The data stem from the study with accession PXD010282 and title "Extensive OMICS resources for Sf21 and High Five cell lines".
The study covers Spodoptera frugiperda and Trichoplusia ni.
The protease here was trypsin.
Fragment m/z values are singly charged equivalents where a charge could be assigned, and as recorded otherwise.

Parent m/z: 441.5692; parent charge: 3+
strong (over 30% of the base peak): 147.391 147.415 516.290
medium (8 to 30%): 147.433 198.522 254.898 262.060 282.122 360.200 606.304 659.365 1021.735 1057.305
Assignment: SGHIQGQVGVQGR 0.90
Matched intensity: 29%
Bonds covered: 3 of 12
Protein: RING-type E3 ubiquitin transferase (LOC113508705, A0A7E5X502)
Residues: 93-105
Neutral mass: 1321.686 Da
Order taken from the database: S1-H3, I4-V8, G9-V10, Q11-R13
Peak annotations: b3 = 282.122; y3 = 360.200; y5 = 516.290